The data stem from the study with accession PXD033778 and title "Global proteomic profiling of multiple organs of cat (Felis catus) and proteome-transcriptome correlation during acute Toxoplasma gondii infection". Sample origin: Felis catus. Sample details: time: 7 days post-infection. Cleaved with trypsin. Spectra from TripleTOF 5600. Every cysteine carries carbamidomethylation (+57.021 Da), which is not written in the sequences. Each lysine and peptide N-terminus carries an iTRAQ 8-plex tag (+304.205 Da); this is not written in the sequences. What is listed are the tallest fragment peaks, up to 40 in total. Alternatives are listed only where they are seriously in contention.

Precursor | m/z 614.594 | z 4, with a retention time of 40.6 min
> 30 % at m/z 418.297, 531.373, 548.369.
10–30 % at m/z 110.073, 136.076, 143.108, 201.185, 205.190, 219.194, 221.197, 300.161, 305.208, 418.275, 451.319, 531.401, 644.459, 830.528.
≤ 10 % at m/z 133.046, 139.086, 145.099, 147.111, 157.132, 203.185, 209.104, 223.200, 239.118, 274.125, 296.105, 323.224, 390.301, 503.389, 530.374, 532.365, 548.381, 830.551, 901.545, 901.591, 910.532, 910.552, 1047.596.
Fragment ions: 451.319: y1, 548.369: y2, 910.532: y5, 1047.596: y6, 418.297: b1, 531.373: b2, 644.459: b3, 830.528: b5, 390.301: a1, 503.389: a2, 209.104: int AH, 110.073: imm. H, 136.076: imm. Y
Possible sequences: {"LILADALCYAHTFNPK": 0.99}
Calculated mass: 2454.3555 Da
Cleavages seen: 8 of 15
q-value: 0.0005
Protein: Cytosol aminopeptidase (LAP3, A0ABI7ZES9)
Position in protein: 387-402
Precursor neutral mass: 2454.347 Da